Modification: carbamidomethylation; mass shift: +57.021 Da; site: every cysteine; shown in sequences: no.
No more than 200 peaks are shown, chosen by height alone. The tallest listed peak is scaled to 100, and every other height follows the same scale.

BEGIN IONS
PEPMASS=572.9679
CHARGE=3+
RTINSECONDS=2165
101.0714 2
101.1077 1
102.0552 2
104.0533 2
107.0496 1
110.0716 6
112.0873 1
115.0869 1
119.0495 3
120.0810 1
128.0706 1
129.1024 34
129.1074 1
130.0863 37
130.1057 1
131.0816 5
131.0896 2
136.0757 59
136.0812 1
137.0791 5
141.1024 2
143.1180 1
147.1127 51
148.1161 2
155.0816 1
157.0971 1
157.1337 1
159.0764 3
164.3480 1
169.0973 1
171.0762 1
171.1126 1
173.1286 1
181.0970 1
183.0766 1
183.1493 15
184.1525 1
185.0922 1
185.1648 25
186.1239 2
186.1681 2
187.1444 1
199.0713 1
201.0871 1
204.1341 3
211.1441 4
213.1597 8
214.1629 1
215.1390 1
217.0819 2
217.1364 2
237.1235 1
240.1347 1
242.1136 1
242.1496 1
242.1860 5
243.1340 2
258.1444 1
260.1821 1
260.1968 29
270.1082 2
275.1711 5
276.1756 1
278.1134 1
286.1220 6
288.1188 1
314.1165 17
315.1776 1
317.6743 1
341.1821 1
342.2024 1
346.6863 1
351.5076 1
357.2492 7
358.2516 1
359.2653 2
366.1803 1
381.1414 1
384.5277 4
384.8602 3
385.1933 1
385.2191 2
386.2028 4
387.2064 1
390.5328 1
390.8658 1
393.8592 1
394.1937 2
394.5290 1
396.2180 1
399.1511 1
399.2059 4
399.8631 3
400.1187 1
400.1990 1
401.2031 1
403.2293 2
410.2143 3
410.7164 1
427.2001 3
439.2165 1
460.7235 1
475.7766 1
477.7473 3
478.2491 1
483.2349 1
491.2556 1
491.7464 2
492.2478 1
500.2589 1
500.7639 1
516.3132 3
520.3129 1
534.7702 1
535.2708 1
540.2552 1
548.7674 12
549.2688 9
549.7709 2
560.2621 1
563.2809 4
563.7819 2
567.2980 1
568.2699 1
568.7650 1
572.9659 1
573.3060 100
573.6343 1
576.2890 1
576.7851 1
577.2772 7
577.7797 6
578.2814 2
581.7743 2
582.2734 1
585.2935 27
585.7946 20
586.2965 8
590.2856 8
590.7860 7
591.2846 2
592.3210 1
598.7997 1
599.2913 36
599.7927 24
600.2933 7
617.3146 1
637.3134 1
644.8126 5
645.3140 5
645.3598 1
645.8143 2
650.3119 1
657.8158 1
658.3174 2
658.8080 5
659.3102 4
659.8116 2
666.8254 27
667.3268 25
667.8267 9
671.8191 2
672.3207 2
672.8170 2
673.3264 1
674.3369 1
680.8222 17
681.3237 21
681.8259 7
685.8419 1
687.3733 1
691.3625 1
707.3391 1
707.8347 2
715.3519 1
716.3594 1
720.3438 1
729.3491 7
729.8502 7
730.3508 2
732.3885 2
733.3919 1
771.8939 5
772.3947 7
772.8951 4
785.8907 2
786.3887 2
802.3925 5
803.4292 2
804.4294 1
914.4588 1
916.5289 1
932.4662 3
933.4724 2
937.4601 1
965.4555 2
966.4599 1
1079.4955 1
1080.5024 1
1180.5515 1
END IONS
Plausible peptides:
1. SARYRGQYNTYPIK: confident
PTMs: none
Calculated mass: 1715.8744 Da
Precursor mass error: +4.4 ppm
Share of listed intensity explained: 49%
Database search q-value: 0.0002
Protein's organism: Mus musculus
Observed mass: 1715.882 Da
Residues the ladder does not order: S1-A2, Y4-R5
Ions assigned:
  147.1127 y1
  260.1968 y2
  357.2492 y3
  520.3129 y4
  159.0764 b2
  315.1776 b3
  317.6743 b5^2+
  691.3625 b6
  410.2143 b7^2+
  491.7464 b8^2+
  548.7674 b9^2+
  599.2913 b10^2+
  680.8222 b11^2+
  729.3491 b12^2+
  785.8907 b13^2+
  129.1024 y1-H2O
  130.0863 y1-NH3
  242.1860 y2-H2O
  617.3146 b5-NH3
  674.3369 b6-NH3
  802.3925 b7-NH3
  965.4555 b8-NH3
  483.2349 b8-NH3^2+
  1079.4955 b9-NH3
  540.2552 b9-NH3^2+
  1180.5515 b10-NH3
  590.2856 b10-H2O^2+
  671.8191 b11-H2O^2+
  720.3438 b12-H2O^2+
  131.0816 a2
  572.9659 prec^3+
  183.1493 int. PI-CO
  211.1441 int. PI
  278.1134 int. YN
  101.0714 immonium Q
  101.1077 immonium K
  112.0873 immonium R-NH3
  136.0757 immonium Y
  130.1057 y1-H2O M+1
  131.0896 y1-NH3 M+1
  137.0791 immonium Y M+1
  148.1161 y1 M+1
  184.1525 int. PI-CO M+1
  358.2516 y3 M+1
  410.7164 b7^2+ M+1
  492.2478 b8^2+ M+1
  549.2688 b9^2+ M+1
  549.7709 b9^2+ M+2
  590.7860 b10-H2O^2+ M+1
  591.2846 b10-H2O^2+ M+2
  599.7927 b10^2+ M+1
  600.2933 b10^2+ M+2
  672.3207 b11-H2O^2+ M+1
  672.8170 b11-H2O^2+ M+2
  681.3237 b11^2+ M+1
  681.8259 b11^2+ M+2
  729.8502 b12^2+ M+1
  730.3508 b12^2+ M+2
  786.3887 b13^2+ M+1
  966.4599 b8-NH3 M+1
  1080.5024 b9-NH3 M+1

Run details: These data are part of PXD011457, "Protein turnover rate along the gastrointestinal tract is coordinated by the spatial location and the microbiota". organism=Mus musculus. Recorded for this sample: fraction: SAX fraction pH 11. Digestion enzyme: trypsin. Fragmented by HCD.